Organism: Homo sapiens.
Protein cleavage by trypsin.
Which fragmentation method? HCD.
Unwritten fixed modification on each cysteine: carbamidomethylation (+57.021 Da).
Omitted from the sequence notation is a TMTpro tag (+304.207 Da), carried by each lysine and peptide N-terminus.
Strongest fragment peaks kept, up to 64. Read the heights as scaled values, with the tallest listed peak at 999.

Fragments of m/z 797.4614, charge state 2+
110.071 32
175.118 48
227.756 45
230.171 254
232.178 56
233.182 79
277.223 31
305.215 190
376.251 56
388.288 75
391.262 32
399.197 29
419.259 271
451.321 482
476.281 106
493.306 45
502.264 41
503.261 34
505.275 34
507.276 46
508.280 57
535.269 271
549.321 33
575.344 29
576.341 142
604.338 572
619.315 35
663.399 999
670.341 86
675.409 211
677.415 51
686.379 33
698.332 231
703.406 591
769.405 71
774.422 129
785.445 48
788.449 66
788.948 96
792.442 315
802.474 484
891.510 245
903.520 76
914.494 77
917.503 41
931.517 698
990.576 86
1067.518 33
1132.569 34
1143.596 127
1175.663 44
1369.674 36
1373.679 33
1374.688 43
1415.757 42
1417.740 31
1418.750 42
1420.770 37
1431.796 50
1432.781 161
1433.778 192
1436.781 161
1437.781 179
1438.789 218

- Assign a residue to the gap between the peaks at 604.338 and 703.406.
  The gap equals 99.068 and corresponds to valine (V), which has a residue mass of 99.068.

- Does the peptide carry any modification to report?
  Nope.

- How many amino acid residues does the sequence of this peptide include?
  9 amino acid residues.

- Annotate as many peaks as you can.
  305.215 -> whole tag, 391.262 -> a1, 419.259 -> b1, 451.321 -> y1, 476.281 -> b2, 549.321 -> y2-NH3, 576.341 -> a3, 604.338 -> b3, 663.399 -> y3, 675.409 -> a4, 686.379 -> b4-NH3, 703.406 -> b4, 785.445 -> b5-NH3, 788.449 -> prec-H2O^2, 788.948 -> prec-NH3^2, 792.442 -> y4, 802.474 -> b5, 891.510 -> y5, 903.520 -> a6, 914.494 -> b6-NH3, 931.517 -> b6, 990.576 -> y6, 1143.596 -> b8, 1175.663 -> y8

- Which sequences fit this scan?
  NGQVVEPDK
Chance of being right: 99%

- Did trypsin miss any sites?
  No, none.

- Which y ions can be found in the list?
  y1, y3, y4, y5, y6 and y8.

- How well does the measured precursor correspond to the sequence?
  The deviation from the calculated m/z of 797.4582 is +4.0 ppm.